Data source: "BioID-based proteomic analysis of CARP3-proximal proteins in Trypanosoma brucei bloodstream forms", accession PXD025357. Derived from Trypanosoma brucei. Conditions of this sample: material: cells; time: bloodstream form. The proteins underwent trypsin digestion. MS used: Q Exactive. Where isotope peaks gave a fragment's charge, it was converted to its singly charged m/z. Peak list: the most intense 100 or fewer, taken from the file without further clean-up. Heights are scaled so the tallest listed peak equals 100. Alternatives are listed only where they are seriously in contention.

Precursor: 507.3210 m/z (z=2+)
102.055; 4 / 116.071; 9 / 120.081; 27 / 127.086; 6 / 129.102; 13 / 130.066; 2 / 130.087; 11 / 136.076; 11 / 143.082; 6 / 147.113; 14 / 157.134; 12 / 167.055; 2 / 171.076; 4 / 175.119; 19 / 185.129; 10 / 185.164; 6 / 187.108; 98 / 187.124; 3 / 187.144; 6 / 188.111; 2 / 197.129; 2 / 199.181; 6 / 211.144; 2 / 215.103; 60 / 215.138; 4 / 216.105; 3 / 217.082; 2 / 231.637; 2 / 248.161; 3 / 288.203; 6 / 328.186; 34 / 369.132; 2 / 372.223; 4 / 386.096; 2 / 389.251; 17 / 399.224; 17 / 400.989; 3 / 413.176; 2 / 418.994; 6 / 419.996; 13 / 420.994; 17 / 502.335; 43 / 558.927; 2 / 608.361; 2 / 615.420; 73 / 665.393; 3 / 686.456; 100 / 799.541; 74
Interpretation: DVLAIITLR
Est. probability: 0.99
Could also be: nothing close
Modified residues: none; Formula: C46H84N12O13; Calculated mass: 1012.6281 Da; Intensity explained: 76%; Order not fixed by the main ion series: D1-V2
Fragment matches: 175.12 (y1+), 288.20 (y2+), 389.25 (y3+), 502.34 (y4+), 615.42 (y5+), 686.46 (y6+), 799.54 (y7+), 215.10 (b2+), 328.19 (b3+), 399.22 (b4+), 372.22 (y3-NH3+), 187.11 (a2+), 157.13 (int. LA-CO), 185.13 (int. LA), 187.14 (int. IT-CO), 197.13 (int. IT-H2O), 215.14 (int. IT), 188.11 (a2+ iso1), 216.11 (b2+ iso1)